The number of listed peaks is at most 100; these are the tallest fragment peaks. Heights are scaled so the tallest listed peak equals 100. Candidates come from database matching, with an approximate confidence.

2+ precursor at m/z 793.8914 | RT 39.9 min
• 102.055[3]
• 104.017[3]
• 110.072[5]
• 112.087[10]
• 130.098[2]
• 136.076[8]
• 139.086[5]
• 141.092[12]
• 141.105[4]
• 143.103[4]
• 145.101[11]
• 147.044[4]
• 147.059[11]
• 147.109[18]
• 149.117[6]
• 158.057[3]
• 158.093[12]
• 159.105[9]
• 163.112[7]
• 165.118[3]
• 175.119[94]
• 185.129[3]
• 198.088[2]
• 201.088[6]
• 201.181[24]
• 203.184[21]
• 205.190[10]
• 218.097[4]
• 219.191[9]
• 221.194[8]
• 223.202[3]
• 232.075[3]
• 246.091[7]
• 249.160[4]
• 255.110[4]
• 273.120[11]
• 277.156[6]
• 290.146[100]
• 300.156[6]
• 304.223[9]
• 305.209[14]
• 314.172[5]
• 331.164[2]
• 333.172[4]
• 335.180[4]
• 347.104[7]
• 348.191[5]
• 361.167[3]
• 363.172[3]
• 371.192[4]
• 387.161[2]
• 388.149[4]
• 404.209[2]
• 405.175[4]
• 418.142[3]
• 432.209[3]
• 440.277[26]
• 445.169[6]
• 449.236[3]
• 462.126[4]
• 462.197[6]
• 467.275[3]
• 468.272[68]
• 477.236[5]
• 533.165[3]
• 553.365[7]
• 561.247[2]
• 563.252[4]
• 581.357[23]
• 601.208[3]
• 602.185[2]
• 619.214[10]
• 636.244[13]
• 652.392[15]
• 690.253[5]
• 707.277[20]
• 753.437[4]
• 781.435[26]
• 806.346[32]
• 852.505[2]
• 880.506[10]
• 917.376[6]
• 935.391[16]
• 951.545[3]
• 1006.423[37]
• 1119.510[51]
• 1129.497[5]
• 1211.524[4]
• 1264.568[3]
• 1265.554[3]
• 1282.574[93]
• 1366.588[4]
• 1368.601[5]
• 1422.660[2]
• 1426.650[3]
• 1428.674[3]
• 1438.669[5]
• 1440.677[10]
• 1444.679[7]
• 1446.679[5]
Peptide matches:
* [iTRAQ8plex]-YLAEVAC[Propionamide]GDDR [fairly high, 90%]
Formula: C60[13C]7H107N18[15N]O23S
Calculated monoisotopic mass: 1585.7713 Da
Explained intensity: 61%
Bonds covered: 10 of 10
Precursor neutral mass: 1585.768 Da
Residues the ladder does not order: none
Annotated peaks:
290.15 → y2
175.12 → y1
468.27 → b1
1119.51 → y10
1006.42 → y9
806.35 → y7
440.28 → a1
781.44 → b4
581.36 → b2
707.28 → y6
935.39 → y8
652.39 → b3
636.24 → y5
158.09 → y1-NH3
273.12 → y2-NH3
112.09 → R-NH3 immonium
619.21 → y5-NH3
880.51 → b5
136.08 → Y immonium
347.10 → C[Propionamide]GD internal
246.09 → AC[Propionamide] internal
553.37 → a2
201.09 → AE internal
462.20 → y4
917.38 → y8-H2O
445.17 → y4-NH3
300.16 → AEV internal
690.25 → y6-NH3
314.17 → LAE internal
388.15 → y3-NH3
462.13 → C[Propionamide]GDD internal
371.19 → AEVA internal
405.18 → y3
218.10 → AC[Propionamide]-CO internal
951.55 → b6
185.13 → LA internal
418.14 → AC[Propionamide]GD internal
102.06 → E immonium
232.08 → C[Propionamide]G internal
387.16 → y3-H2O

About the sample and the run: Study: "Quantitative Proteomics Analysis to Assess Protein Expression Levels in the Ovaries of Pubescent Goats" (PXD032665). The sample was sourced from Capra hircus. Conditions of this sample: strain: Anhui white goat; material: ovary; itraq mix: prepubertal and pubertal ovaries. The digesting enzyme was trypsin. Measured on Q Exactive HF.